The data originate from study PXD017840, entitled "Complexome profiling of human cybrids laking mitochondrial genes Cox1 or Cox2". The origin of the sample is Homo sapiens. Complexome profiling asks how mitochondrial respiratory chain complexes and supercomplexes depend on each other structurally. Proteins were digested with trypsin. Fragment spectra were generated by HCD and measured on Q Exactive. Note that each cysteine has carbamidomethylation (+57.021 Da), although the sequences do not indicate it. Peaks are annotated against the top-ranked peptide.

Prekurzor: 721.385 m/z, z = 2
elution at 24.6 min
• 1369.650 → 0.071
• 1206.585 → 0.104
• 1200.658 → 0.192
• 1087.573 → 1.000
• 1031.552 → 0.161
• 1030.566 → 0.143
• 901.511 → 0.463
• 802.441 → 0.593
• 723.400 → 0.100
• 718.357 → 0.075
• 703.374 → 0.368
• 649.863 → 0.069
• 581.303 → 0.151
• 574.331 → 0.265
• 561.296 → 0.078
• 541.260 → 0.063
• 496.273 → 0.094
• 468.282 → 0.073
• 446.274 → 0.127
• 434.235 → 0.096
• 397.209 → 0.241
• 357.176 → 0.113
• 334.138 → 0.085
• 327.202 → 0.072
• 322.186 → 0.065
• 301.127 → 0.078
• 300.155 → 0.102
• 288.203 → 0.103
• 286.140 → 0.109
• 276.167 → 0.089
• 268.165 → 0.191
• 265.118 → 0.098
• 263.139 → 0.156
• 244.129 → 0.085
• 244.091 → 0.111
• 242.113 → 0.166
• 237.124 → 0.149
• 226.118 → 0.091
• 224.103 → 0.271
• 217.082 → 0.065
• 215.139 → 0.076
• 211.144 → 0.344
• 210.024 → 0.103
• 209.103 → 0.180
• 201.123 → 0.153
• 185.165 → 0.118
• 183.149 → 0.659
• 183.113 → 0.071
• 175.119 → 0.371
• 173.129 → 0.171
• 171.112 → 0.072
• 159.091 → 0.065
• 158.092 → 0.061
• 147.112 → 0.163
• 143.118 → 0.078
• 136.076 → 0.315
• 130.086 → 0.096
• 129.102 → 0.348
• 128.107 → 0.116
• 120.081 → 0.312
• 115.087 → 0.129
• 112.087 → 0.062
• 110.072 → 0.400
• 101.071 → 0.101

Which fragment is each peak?
y1 +R = 175.119, y2 +T = 276.167, y4 +GI = 446.274, y5 +Q = 574.331, y6 +E = 703.374, y7 +V = 802.441, y8 +V = 901.511, y10 +GE = 1087.573, y11 +L = 1200.658, b3 +GSP = 242.113, b6 +LGE = 541.260, y1-NH3 = 158.092, b3-H2O = 224.103, internal-PLG = 268.165, internal-GEV = 286.140, internal-LGE = 300.155, internal-VEQ = 357.176, internal-PLGE = 397.209, internal-PLGEV = 496.273, immonium Q = 101.071, immonium R-NH3 = 112.087

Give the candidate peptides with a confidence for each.
- GSPLGEVVEQGITR 0.99

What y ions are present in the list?
y1, y2, y4, y5, y6, y7, y8, y10 and y11.

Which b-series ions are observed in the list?
b3 and b6.

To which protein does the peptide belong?
Small ribosomal subunit protein mS29 (DAP3, P51398), residues 219 to 232.

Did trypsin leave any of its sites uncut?
Missed cleavages: none.